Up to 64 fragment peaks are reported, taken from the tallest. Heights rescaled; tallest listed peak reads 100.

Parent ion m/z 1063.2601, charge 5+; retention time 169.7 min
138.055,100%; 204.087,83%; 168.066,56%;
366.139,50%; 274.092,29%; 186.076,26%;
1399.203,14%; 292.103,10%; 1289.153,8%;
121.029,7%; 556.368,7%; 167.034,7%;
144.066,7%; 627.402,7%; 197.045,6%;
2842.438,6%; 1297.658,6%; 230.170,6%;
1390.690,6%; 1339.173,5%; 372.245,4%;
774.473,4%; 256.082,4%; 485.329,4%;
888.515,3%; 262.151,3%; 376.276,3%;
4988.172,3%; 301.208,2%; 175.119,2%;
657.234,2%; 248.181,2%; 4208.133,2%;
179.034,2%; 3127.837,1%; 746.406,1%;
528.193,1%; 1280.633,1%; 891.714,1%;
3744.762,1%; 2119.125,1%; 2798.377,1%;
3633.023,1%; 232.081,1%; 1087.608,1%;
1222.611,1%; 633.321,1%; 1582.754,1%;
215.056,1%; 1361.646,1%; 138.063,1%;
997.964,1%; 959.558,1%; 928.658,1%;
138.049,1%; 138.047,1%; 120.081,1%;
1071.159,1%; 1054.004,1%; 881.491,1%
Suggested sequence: (+229.16)-AALAAFNAQNNGSNFQLEEISR carrying about 2718 Da of N-glycan of unsettled composition
Assignment confidence: fairly confident
Observed mass: 5311.264 Da
Fragment assignments:
m/z 175.12: y(1)
m/z 262.15: y(2)
m/z 633.32: y(5)
m/z 746.41: y(6)
m/z 1222.61: y(10)
m/z 301.21: b(1)
m/z 372.25: b(2)
m/z 485.33: b(3)
m/z 556.37: b(4)
m/z 627.40: b(5)
m/z 774.47: b(6)
m/z 888.52: b(7)
m/z 959.56: b(8)
m/z 1087.61: b(9)
m/z 138.06: HexNAc fragment oxonium
m/z 144.07: HexNAc fragment oxonium
m/z 168.07: HexNAc-2H2O oxonium
m/z 186.08: HexNAc-H2O oxonium
m/z 204.09: HexNAc oxonium
m/z 366.14: HexHexNAc oxonium
m/z 528.19: Hex2HexNAc oxonium
m/z 1297.66: Y0++
m/z 1399.20: Y1++
m/z 120.08: Imm-F
m/z 230.17: tag ion

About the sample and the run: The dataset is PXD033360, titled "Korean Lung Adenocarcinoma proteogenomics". The biological source of the sample is Homo sapiens. Proteins were cut into peptides with trypsin. Precursors were fragmented using HCD; instrument: Q Exactive.